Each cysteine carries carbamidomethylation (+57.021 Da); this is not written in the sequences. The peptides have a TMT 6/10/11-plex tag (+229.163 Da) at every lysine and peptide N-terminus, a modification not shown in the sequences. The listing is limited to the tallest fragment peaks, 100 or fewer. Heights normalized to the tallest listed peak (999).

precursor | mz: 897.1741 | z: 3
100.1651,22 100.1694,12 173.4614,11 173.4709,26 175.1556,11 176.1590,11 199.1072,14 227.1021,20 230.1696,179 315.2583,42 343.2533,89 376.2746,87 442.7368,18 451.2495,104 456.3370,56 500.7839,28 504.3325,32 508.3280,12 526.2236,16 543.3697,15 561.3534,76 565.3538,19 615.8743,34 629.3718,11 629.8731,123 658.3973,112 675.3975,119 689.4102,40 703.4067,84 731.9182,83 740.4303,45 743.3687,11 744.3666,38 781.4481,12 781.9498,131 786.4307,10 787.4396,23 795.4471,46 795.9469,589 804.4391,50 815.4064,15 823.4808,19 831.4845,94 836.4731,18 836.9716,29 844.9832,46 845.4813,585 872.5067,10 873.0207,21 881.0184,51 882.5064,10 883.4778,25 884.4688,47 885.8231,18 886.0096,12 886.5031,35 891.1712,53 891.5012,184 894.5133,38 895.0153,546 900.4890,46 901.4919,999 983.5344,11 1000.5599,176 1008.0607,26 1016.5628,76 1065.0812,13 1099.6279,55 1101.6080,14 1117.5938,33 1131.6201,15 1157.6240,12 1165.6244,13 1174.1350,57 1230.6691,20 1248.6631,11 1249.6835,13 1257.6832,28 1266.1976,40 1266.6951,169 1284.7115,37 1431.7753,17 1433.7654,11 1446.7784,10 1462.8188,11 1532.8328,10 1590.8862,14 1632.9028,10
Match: IISDKNEFGQVVPENGQK (secure)
Formula: C111[13C]12H200N27[15N]3O36; Monoisotopic mass: 2688.5055 Da; Precursor mass error: -1.9 ppm; Backbone bonds with an ion: 17 of 17; Source protein: Beta-xylanase (CTHT_0050050, G0SBF1); Position in protein: 51-68; Neutral mass: 2688.500 Da; Residues the ladder does not order: none
Matched peaks:
- internal PE-28, 199.1072
- internal PE, 227.1021
- cleaved tag, 230.1696
- a1, 315.2583
- b1, 343.2533
- y1, 376.2746
- y6-17^2, 442.7368
- y6^2, 451.2495
- b2, 456.3370
- y7^2, 500.7839
- y2, 504.3325
- b5^2, 508.3280
- internal PENGQ, 526.2236
- b3, 543.3697
- y3, 561.3534
- b6^2, 565.3538
- b7^2, 629.8731
- b4, 658.3973
- y4, 675.3975
- b8^2, 703.4067
- b9^2, 731.9182
- y5-18, 786.4307
- b10-17^2, 787.4396
- b10^2, 795.9469
- y5, 804.4391
- b11-18^2, 836.4731
- b11-17^2, 836.9716
- b11^2, 845.4813
- y6-18, 883.4778
- y6-17, 884.4688
- b12-18^2, 886.0096
- b12-17^2, 886.5031
- p-18^3, 891.1712
- p-17^3, 891.5012
- b12^2, 895.0153
- y6, 901.4919
- y7-17, 983.5344
- y7, 1000.5599
- b14^2, 1008.0607
- y14^2, 1016.5628
- b15^2, 1065.0812
- y8, 1099.6279
- y16^2, 1117.5938
- b17^2, 1157.6240
- y17-17^2, 1165.6244
- y17^2, 1174.1350
- y10-18, 1266.6951
- y10, 1284.7115
- y11, 1431.7753
- b9, 1462.8188
- b10, 1590.8862

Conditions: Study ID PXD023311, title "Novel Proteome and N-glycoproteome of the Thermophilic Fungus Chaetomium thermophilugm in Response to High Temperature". Sample species: Thermochaetoides thermophila. Sample details: strain: CGMCC 3.17990; material: mycelium; medium: CCM medium; time: 3 days growth; temperature: 30, 50 and 55 °C mixed in one TMT set; fraction: 4. Digestion: trypsin. Note that the data were acquired on Q Exactive Plus with HCD fragmentation.